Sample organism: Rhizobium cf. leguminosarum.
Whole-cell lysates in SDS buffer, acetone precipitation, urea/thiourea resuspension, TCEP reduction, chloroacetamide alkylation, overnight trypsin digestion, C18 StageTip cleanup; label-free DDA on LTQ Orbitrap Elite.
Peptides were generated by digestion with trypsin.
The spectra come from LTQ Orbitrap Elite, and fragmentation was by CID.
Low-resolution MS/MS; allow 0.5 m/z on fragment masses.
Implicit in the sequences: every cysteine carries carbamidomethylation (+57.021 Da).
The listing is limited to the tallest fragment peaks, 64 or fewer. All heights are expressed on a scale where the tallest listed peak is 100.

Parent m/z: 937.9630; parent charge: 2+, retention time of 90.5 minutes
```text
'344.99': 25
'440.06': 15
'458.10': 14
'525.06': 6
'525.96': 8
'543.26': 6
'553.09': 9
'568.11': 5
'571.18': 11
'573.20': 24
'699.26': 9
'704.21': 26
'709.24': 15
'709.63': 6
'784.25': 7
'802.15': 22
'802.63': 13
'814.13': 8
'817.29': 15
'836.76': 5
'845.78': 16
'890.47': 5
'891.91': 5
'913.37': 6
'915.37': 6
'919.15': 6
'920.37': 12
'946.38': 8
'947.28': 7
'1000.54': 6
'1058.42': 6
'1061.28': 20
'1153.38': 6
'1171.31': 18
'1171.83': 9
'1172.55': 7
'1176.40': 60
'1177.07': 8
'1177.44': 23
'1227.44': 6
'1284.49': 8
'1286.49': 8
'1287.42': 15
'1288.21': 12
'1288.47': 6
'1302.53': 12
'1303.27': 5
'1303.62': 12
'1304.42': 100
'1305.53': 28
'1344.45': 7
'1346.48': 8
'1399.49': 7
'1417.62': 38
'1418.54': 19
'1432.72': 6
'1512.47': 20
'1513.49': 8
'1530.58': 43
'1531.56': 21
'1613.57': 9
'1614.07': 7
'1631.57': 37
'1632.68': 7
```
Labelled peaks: y11 1304.42; y10 1176.40; b13 1530.58; y12 1417.62; b14 1631.57; y11 iso1 1305.53; y6 704.21; y3 344.99; y5 573.20; y13^2+ 802.15; b13 iso1 1531.56; y9 1061.28; b13-H2O 1512.47; y12 iso1 1418.54; b10 1171.31; y14^2+ 845.78; y7 817.29; y12^2+ 709.24; b4-H2O 440.06; y11-NH3 1287.42; b4 458.10; b11 1302.53; b5 571.18; b5-H2O 553.09; b6 699.26; b14-H2O 1613.57; b7 814.13; y8 946.38; b11-H2O 1284.49; y11-H2O 1286.49; b14 iso1 1632.68; y12-H2O 1399.49; b9 1058.42; b10-H2O 1153.38; a5 543.26; y14-H2O^2+ 836.76
Putative peptide: ALSWIQDDELMEVTPK
Match probability: 0.99
Formula: C83H131N19O28S
Theoretical neutral mass: 1873.9132 Da
Error: -0.9 ppm
Share of listed intensity explained: 76%
Cleavages seen: 12 of 15
Observed mass: 1873.911 Da